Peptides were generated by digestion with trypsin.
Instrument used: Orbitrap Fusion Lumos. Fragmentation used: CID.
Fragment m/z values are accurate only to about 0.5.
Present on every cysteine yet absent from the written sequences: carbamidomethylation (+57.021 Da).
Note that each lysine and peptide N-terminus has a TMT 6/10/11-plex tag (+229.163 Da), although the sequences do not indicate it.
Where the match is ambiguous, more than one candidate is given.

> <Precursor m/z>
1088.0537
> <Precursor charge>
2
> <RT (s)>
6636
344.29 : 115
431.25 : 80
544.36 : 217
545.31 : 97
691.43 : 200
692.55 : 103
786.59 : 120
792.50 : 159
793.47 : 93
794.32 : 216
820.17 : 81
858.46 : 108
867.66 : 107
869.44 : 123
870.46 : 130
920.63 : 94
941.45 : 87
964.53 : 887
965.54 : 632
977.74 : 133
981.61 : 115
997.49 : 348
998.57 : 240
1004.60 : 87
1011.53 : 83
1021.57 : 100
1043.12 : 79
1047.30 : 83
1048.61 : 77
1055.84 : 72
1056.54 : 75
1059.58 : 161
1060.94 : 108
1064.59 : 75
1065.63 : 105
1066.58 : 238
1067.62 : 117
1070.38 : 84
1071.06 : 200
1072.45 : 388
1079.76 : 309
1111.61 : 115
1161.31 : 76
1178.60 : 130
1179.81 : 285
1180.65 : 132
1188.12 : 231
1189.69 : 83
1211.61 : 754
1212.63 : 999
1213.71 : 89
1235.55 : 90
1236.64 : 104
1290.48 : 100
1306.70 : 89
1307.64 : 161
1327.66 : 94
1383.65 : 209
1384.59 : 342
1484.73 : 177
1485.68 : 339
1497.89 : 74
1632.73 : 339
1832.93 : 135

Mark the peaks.
869.44 = y7, 997.49 = y9, 1211.61 = y11, 1383.65 = y13, 1484.73 = y14, 344.29 = b1, 431.25 = b2, 544.36 = b3, 691.43 = b4, 792.50 = b5, 964.53 = b7, 1065.63 = b8, 1178.60 = b9, 1235.55 = b10, 1306.70 = b11, 794.32 = y6-H2O, 1048.61 = b8-NH3, 545.31 = b3 M+1, 793.47 = b5 M+1, 965.54 = b7 M+1, 998.57 = y9 M+1

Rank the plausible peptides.
NSLFTGDTLGAGQFSFQR, 0.99